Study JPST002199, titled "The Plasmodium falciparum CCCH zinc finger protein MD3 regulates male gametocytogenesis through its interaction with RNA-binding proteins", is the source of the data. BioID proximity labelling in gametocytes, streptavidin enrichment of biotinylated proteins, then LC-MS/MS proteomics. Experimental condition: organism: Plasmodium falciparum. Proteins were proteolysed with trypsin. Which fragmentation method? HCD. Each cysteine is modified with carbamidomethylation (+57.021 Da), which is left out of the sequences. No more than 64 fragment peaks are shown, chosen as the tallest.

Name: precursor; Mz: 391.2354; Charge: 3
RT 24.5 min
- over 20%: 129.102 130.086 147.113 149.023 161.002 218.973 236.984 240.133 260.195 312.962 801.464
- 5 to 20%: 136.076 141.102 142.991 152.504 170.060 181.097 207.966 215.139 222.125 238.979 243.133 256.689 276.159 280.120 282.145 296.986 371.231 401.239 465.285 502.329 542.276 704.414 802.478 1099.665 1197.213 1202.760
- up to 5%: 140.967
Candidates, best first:
1) LEKPTTLELK (firm)
Mods: none | Precursor mass error: -1.4 ppm | Cleavages seen: 6 of 9 | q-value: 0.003
Annotation: 129.102 [y1-H2O] | 130.086 [y1-NH3] | 147.113 [y1] | 215.139 [a2] | 243.133 [b2] | 260.195 [y2] | 276.159 [b5-H2O^2] | 371.231 [b3] | 401.239 [y7^2] | 465.285 [y8^2] | 502.329 [y4] | 704.414 [y6] | 801.464 [y7]